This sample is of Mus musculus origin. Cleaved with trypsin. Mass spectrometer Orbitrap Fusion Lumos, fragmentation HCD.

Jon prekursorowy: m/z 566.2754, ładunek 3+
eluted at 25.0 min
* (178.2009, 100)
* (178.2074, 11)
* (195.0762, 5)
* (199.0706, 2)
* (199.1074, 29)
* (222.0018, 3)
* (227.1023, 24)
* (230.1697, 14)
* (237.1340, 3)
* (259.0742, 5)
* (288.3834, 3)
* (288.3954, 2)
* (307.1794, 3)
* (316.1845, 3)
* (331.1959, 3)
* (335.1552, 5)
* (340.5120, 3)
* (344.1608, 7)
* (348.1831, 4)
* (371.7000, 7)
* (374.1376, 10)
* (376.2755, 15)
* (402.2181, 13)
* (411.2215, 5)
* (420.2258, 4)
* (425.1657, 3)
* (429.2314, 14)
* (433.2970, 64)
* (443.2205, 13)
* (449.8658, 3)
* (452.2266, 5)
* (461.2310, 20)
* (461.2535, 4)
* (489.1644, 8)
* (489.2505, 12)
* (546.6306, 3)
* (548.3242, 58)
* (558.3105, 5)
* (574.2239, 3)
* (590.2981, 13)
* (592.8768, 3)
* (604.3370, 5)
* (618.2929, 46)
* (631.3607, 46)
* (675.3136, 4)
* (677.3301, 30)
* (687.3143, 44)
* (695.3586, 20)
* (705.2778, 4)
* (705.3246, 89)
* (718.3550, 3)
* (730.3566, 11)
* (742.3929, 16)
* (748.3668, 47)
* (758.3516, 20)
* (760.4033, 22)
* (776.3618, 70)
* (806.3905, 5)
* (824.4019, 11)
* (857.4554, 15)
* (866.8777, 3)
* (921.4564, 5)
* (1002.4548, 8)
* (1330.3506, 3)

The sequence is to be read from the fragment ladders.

Precursor at m/z 566.2754 and 3+, hence neutral mass 1695.804 Da.

From a start of water plus a proton (19.018), the y ions read from the C-terminal end:
y1 376.2755: +357.2577 = K(+229.16)
y2 433.2970: +57.0215 = G
y3 548.3242: +115.0272 = D
y4 695.3586: +147.0344 = M(+15.99)
y5 824.4019: +129.0433 = E
y6 921.4564: +97.0545 = P
Remaining mass between the last y ion and MH+: 775.36 = a stretch that the mass alone does not identify

b ladder from the N-terminus, baseline proton = 1.007:
b2 402.2181: +401.2108 = perhaps D + G, after taking off the terminal +229.16 (order unknown)
b3 489.2505: +87.0324 = S
b4 618.2929: +129.0424 = E
b5 705.3246: +87.0317 = S
b6 776.3618: +71.0372 = A
b8 1002.4548: +226.0930 = perhaps E + P (order unknown)

These steps get as far as [401.2108]SESAPEM[Oxidation]DGK[TMT6plex], leaving the gaps open.

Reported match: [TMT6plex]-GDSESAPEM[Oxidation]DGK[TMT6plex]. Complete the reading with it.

Gap 401.2108 -> [TMT6plex]-GD (401.211)
The whole peptide comes to 1695.803 Da, against 1695.804 measured.

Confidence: 99%
Assignments: {"y1": 376.2755, "y2": 433.2970, "y3": 548.3242, "y4": 695.3586, "y4 2+": 348.1831, "y5": 824.4019, "y6": 921.4564, "y6 2+": 461.2310, "b2": 402.2181, "b3": 489.2505, "b4": 618.2929, "b5": 705.3246, "b6": 776.3618, "b8": 1002.4548, "y4-CH4SO": 631.3607, "y4-CH4SO 2+": 316.1845, "y5-CH4SO": 760.4033, "y5-H2O": 806.3905, "y6-CH4SO": 857.4554, "y6-CH4SO 2+": 429.2314, "y6-H2O 2+": 452.2266, "b5-H2O": 687.3143, "b6-H2O": 758.3516, "a3": 461.2535, "a4": 590.2981, "a5": 677.3301, "a6": 748.3668, "internal PE-CO": 199.1074, "internal PE": 227.1023, "internal PEM[Oxidation]": 374.1376, "internal PEM[Oxidation]D": 489.1644, "intact tag": 230.1697}